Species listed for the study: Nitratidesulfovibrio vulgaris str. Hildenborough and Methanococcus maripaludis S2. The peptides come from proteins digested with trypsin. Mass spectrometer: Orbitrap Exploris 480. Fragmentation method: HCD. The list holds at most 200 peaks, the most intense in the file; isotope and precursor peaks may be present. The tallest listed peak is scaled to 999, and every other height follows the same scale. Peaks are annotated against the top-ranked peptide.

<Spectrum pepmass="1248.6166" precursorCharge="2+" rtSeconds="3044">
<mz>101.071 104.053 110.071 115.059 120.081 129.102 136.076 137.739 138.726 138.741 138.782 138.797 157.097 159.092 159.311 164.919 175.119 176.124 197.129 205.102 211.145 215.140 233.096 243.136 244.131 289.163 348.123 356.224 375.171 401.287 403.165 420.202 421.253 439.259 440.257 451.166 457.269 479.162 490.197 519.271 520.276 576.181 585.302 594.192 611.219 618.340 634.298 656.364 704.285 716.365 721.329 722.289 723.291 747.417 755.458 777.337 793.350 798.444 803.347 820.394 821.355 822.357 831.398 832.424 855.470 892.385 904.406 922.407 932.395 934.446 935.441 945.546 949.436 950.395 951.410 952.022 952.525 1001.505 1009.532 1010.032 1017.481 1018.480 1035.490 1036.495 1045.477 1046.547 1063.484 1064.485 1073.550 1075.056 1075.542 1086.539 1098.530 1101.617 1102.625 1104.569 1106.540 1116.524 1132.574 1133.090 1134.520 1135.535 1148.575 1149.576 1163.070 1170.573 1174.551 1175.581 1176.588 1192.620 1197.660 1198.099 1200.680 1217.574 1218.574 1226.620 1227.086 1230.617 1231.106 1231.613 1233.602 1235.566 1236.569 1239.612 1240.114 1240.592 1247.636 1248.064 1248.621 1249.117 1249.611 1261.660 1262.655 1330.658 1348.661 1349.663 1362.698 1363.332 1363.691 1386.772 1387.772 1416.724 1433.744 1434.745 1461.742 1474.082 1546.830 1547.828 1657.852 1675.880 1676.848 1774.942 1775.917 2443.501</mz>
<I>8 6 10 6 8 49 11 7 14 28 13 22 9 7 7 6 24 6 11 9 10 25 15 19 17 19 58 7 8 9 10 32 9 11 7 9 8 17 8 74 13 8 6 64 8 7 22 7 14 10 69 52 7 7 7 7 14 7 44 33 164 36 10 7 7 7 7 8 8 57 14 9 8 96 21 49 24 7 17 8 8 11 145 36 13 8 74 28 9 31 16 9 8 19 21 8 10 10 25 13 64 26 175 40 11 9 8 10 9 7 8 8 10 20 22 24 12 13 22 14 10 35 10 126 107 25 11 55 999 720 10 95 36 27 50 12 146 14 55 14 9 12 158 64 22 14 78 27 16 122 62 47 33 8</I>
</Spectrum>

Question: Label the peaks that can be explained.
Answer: 1248.62 -> precursor++, 1249.12 -> precursor++ 13C, 1148.58 -> y10, 821.36 -> b7, 1433.74 -> y13, 1362.70 -> y12, 1035.49 -> y9, 1239.61 -> precursor-H2O++, 1675.88 -> y15, 1240.11 -> precursor-H2O++ 13C, 950.40 -> b8, 1261.66 -> y11, 1546.83 -> y14, 1063.48 -> b9, 519.27 -> y4, 721.33 -> y6, 594.19 -> b5, 1434.75 -> y13 13C, 1134.52 -> b10, 348.12 -> b3, 934.45 -> y8, 1363.69 -> y12 13C, 722.29 -> b6, 1348.66 -> b12, 952.02 -> y17++, 1774.94 -> y16, 803.35 -> b7-H2O, 1149.58 -> y10 13C, 1036.50 -> y9 13C, 1262.66 -> y11 13C, 822.36 -> b7 13C, 1235.57 -> b11, 820.39 -> y7, 420.20 -> y3, 1075.06 -> y19++, 1064.49 -> b9 13C, 1547.83 -> y14 13C, 215.14 -> TL internal, 1132.57 -> y20++, 175.12 -> y1, 952.53 -> y17++ 13C, 1461.74 -> b13, 634.30 -> y5, 243.14 -> EL internal, 289.16 -> y2, 479.16 -> b4, 1009.53 -> y18++, 244.13 -> DK internal, 1657.85 -> y15-H2O, 233.10 -> b2, 935.44 -> y8 13C, 1045.48 -> b9-H2O, 520.28 -> y4 13C, 1349.66 -> b12 13C, 1416.72 -> y13-NH3, 197.13 -> TL-H2O internal, 1249.61 -> precursor++ 13C2, 1236.57 -> b11 13C, 205.10 -> a2, 451.17 -> a4, 375.17 -> MDK internal, 1017.48 -> y9-H2O, 922.41 -> a8, 576.18 -> b5-H2O, 1010.03 -> y18++ 13C, 1198.10 -> y21++, 932.40 -> b8-H2O, 490.20 -> DMDK internal, 723.29 -> b6 13C, 104.05 -> imm. M, 176.12 -> y1 13C

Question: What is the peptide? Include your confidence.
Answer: TMDMDKVELATLLTNVSDVMNR - 0.99